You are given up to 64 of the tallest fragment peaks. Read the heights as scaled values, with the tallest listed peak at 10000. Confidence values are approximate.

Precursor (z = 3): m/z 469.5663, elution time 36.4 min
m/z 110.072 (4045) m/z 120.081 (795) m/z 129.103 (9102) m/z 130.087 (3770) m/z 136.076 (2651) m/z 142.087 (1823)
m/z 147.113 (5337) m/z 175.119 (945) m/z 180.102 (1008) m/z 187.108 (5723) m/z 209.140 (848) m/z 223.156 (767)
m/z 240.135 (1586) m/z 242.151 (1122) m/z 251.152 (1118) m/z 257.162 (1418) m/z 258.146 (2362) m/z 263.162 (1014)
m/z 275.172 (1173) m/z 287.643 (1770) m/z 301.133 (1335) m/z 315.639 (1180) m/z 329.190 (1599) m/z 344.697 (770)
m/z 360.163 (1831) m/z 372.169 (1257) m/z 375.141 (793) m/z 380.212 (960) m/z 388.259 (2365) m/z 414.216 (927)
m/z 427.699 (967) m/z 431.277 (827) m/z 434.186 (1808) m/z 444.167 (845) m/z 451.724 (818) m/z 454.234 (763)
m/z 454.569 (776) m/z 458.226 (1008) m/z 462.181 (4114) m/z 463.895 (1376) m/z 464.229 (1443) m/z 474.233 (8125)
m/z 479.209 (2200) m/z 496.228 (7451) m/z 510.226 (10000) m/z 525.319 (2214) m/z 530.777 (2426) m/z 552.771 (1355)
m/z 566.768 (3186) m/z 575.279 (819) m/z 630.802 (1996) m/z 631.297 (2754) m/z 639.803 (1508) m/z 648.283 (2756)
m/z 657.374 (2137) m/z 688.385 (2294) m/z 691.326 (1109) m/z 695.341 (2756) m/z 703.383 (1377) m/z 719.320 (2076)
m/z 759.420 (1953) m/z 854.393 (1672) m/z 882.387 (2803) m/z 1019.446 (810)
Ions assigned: y1 (147.11); y2 (275.17); y3 (388.26); y4 (525.32); y4++ (263.16); y5 (688.39); y5++ (344.70); y6 (759.42); y6++ (380.21); b4 (462.18); b5 (648.28); b6 (719.32); b6++ (360.16); b7 (882.39); b8 (1019.45); b8++ (510.23); b9++ (566.77); b10++ (630.80); y1-H2O (129.10); y1-NH3 (130.09); y2-H2O (257.16); y2-NH3 (258.15); b4-H2O (444.17); b5-H2O++ (315.64); a4 (434.19); a6 (691.33); a7 (854.39); parent-NH3+++ (463.90); internal-HL-CO (223.16); internal-LQ (242.15); internal-HL (251.15); internal-YH (301.13); internal-AYH (372.17); internal-YHL (414.22); imm H (110.07); imm Y (136.08); parent-NH3+++ isotope (464.23)
Suggested sequence: RC(cm)GSK(cm)AYHLQK (75%)
Measured neutral mass: 1405.677 Da

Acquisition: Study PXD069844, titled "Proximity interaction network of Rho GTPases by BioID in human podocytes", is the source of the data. The sample analysed here came from Homo sapiens. Sample details: material: immortalized podocytes, streptavidin pulldown; treatment: BioID bait Rac1; genotype: wild type. enzyme=trypsin. The instrument used was Orbitrap Fusion.